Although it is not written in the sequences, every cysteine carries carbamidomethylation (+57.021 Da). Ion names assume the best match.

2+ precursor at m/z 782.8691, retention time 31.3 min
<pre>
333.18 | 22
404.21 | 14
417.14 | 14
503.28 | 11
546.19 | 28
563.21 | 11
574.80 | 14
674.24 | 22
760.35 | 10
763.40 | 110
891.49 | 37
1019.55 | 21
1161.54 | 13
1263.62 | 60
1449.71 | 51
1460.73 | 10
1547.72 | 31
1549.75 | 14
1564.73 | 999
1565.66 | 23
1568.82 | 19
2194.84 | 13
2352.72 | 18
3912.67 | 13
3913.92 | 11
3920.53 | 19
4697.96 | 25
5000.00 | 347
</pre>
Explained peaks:
- 333.18: y3
- 404.21: y4
- 503.28: y5
- 763.40: y7
- 891.49: y8
- 1019.55: y9
- 574.80: y10(2+)
- 1263.62: y11
- 1449.71: y12
- 417.14: b3
- 546.19: b4
- 674.24: b5
- 1161.54: b9
- 1564.73: parent
Ranked matches:
* DWDEQKPYVAGEK [99%]
Theoretical neutral mass: 1563.7205 Da
Precursor mass error: +2.0 ppm
Bond coverage: 9 of 12
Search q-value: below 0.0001
Precursor neutral mass: 1563.724 Da
Order not fixed by the main ion series: P7-Y8, G11-K13

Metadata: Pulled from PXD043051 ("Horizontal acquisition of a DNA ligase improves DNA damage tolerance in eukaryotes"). Species: Adineta vaga. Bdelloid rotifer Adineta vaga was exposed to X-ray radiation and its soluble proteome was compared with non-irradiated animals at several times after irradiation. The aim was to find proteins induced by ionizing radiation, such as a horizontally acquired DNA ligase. The sample: material: whole animal soluble protein extract. Enzyme: trypsin. Spectra from timsTOF Pro.